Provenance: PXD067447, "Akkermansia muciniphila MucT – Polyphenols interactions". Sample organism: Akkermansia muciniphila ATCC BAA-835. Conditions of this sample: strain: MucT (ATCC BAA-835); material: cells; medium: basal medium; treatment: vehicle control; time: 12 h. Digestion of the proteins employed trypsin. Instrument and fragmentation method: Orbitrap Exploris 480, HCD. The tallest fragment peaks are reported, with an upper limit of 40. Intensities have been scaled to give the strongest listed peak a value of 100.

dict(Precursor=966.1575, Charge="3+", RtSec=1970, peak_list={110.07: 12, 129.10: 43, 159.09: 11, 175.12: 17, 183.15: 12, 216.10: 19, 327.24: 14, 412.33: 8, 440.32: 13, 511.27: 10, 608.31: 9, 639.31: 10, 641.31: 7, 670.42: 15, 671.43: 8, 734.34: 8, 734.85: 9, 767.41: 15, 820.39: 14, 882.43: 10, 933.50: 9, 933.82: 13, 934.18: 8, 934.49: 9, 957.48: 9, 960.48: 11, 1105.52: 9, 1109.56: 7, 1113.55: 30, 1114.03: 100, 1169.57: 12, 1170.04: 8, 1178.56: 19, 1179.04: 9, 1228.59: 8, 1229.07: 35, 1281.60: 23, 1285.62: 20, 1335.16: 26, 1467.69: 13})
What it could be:
  KVVITEPGN[Deamidated]TEFLWGDQVDKTTFDR | moderate
Ions assigned: 175.12 (y1), 639.31 (y5), 767.41 (y6), 882.43 (y7), 1109.56 (y9), 1281.60 (y11), 641.31 (y11(2+)), 1467.69 (y12), 734.34 (y12(2+)), 1114.03 (y19(2+)), 1178.56 (y20(2+)), 1229.07 (y21(2+)), 1285.62 (y22(2+)), 1335.16 (y23(2+)), 327.24 (b3), 440.32 (b4), 670.42 (b6), 1105.52 (y19-NH3(2+)), 1170.04 (y20-NH3(2+)), 412.33 (a4), 960.48 (p-NH3(3+)), 159.09 (imm(W)), 734.85 (y12(2+) M+1)